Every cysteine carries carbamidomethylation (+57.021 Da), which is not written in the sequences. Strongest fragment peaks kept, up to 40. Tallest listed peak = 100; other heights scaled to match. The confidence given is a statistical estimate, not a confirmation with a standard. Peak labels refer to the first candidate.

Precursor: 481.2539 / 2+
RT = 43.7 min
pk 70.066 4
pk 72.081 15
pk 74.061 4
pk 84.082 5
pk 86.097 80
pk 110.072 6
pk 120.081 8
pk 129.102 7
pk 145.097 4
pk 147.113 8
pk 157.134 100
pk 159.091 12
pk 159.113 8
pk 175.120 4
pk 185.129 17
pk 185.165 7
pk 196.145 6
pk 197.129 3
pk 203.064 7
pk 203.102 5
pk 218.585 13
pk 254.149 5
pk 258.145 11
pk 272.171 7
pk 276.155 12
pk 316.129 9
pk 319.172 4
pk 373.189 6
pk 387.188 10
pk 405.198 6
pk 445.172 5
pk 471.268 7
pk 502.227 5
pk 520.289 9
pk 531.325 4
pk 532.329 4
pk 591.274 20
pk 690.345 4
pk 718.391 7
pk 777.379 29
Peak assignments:
147.113 y1 +K
276.155 y2 +E
405.198 y3 +E
591.274 y4 +W
690.345 y5 +V
777.379 y6 +S
185.129 b2 +AI
129.102 y1-H2O
258.145 y2-H2O
387.188 y3-H2O
254.149 b3-H2O
157.134 a2
316.129 internal-WE
373.189 internal-SVW
445.172 internal-WEE
502.227 internal-SVWE
72.081 immonium V
84.082 immonium K-NH3
86.097 immonium L/I
159.091 immonium W
Top hit: AISVWEEK
Confidence: 0.99
Modifications: none
Chemical formula: C44H68N10O14
Theoretical neutral mass: 960.4916 Da
Share of listed intensity explained: 75%
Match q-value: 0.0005
Protein match: Mitochondrial transcription factor A, isoform B (TFAM, Q86BR8)
Residues: 245-252
Species: Drosophila melanogaster
Observed mass: 960.493 Da
Residues the ladder does not order: A1-I2

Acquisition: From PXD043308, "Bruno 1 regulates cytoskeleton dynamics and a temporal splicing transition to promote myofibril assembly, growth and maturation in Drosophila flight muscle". The material is from Drosophila melanogaster. The sample: material: flight muscle. The peptides come from proteins digested with trypsin. These are HCD spectra acquired on Q Exactive HF.